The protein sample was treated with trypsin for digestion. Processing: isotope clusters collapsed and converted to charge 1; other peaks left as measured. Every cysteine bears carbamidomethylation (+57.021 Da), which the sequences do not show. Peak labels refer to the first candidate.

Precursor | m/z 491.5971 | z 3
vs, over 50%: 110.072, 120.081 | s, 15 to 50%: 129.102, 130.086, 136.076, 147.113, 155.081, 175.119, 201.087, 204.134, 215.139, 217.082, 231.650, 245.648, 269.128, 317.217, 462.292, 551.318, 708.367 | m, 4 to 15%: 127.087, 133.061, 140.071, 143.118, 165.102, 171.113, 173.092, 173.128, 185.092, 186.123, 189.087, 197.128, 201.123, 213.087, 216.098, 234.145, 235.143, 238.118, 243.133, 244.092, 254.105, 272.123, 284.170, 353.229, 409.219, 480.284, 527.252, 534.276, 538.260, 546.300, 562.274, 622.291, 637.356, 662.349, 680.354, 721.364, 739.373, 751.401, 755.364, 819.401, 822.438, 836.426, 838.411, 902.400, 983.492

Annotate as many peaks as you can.
175.119 → y1
409.219 → y3
538.260 → y4
708.367 → y6
836.426 → y7
983.492 → y8
353.229 → b3
245.648 → b4^2+
637.356 → b5
822.438 → b7
819.401 → y7-NH3
120.081 → b2-NH3^2+
680.354 → int(PHFQGL)
110.072 → imm(H)
136.076 → imm(Y)

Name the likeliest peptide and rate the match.
1. RVPHFQGLEYAR, 99%

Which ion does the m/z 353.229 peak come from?
It is b3 at m/z 353.229: the first 3 residues (RVP), charge 1+.

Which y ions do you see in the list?
y1, y3, y4, y6, y7 and y8.

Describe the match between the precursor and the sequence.
Theoretical m/z 491.5968; mass error +0.7 ppm.

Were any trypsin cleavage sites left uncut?
Cleavage was missed after R1, for a total of 1.